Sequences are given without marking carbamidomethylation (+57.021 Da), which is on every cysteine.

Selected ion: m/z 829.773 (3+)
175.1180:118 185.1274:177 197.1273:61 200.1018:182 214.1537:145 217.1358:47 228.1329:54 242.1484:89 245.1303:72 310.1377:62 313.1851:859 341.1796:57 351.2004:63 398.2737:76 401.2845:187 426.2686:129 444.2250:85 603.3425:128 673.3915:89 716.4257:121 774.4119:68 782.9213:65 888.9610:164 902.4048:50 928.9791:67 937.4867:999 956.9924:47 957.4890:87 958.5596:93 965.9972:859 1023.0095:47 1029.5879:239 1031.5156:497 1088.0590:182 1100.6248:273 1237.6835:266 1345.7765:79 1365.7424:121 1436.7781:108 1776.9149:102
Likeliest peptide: IAQIMGPPDQAQHAAEIISDLLR (prob. 0.99)
Monoisotopic mass: 2486.2951 Da | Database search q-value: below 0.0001 | Protein match: Far upstream element (FUSE) binding protein 1 (FUBP1, A0A671VBB2) | Location: 340-362 | Taxon: Sparus aurata
Identified fragments:
ion	m/z
y1	175.12
b2	185.13
int(AQ)	200.10
int(QI-CO)	214.15
int(IM-CO)	217.14
int(QI)	242.15
int(IM)	245.13
int(PPD)	310.14
b3	313.19
a4	398.27
y3	401.28
b4	426.27
int(AQIM)	444.23
y5	603.34
y6	716.43
y14-NH3 2+	774.41
y14 2+	782.92
y16 2+	888.96
y17-NH3 2+	928.98
y17 2+	937.49
y18-H2O 2+	956.99
y18-NH3 2+	957.49
y8	958.56
y18 2+	966.00
y19-NH3 2+	1023.01
y9	1029.59
y19 2+	1031.52
y20 2+	1088.06
y10	1100.62
y11	1237.68
y12	1365.74
y13	1436.78
y16	1776.91

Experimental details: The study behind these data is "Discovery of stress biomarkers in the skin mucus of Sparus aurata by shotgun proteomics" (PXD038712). Sampled organism(s): Sparus aurata. Digestion protease: trypsin. Instrument of acquisition: Q Exactive.